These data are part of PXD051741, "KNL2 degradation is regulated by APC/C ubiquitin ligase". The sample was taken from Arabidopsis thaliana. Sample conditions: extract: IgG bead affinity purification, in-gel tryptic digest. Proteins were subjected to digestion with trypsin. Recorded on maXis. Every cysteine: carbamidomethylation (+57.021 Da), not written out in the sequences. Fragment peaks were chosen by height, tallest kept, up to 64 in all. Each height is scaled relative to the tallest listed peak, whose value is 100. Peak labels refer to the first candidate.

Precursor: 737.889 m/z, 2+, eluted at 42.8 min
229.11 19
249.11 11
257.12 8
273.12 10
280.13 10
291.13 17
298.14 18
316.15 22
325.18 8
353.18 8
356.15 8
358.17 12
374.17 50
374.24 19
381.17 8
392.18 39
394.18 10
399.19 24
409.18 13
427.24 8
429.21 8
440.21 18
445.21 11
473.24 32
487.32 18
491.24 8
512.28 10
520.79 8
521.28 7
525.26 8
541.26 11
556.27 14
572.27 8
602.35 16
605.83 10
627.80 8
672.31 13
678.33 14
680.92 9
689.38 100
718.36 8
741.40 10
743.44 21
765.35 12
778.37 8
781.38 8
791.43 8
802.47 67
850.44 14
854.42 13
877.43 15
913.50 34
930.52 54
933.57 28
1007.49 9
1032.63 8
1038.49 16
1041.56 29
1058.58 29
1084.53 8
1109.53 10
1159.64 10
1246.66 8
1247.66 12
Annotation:
229.11 → b2
257.12 → int(QQ)
298.14 → b3-18
316.15 → b3
374.24 → y3
399.19 → b4-18
487.32 → y4
520.79 → y9-18^2
521.28 → y9-17^2
602.35 → y5
689.38 → y6
802.47 → y7
913.50 → y8-17
930.52 → y8
1041.56 → y9-17
1058.58 → y9
1084.53 → b10-17
1159.64 → y10
1246.66 → y11
1247.66 → y11 iso1
Peptide: DLSTQQISDINLK
Confidence in the match: 0.99
Modified residues: none
Formula: C62H107N17O24
Calculated monoisotopic mass: 1473.7675 Da
Explained intensity: 47%
Backbone bonds with an ion: 9 of 12
Termini: one end was not made by the enzyme